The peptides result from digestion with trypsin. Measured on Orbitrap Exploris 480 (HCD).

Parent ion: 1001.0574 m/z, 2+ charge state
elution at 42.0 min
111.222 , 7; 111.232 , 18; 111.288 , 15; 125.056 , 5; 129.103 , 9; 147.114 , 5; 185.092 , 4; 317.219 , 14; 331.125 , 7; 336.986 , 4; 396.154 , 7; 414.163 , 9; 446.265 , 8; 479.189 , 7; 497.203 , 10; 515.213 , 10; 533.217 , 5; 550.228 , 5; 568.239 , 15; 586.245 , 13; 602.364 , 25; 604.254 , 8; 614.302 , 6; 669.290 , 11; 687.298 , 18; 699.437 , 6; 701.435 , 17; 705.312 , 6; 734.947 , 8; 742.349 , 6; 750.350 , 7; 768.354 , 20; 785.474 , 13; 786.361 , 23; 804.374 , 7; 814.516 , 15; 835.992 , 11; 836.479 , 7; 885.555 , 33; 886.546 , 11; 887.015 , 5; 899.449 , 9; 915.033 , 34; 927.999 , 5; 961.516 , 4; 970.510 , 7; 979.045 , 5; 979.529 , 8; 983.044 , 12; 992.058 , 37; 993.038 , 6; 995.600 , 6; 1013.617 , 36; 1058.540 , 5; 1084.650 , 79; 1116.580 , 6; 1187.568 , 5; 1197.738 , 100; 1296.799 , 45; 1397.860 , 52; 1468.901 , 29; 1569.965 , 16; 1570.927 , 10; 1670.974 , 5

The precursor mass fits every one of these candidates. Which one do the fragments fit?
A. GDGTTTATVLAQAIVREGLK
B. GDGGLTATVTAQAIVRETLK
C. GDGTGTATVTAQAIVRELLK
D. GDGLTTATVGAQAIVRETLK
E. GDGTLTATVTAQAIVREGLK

A; GDGTTTATVLAQAIVREGLK.

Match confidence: 99%
Fragment assignments: y1-H2O = 129.103; y1 = 147.114; y3 = 317.219; b4 = 331.125; b5-H2O = 414.163; y4 = 446.265; b6-H2O = 515.213; b6 = 533.217; b7-H2O = 586.245; y5 = 602.364; b7 = 604.254; b8-H2O = 687.298; y13++ = 699.437; y6 = 701.435; b8 = 705.312; y14++ = 734.947; y15++ = 785.474; b9-H2O = 786.361; b9 = 804.374; y7 = 814.516; y16++ = 835.992; y8 = 885.555; b10-H2O = 899.449; y18++ = 915.033; b19++ = 927.999; precursor-H2O++ = 992.058; y9-H2O = 995.600; y9 = 1013.617; y10 = 1084.650; b13 = 1187.568; y11 = 1197.738; y12 = 1296.799; y13 = 1397.860; y14 = 1468.901; y16 = 1670.974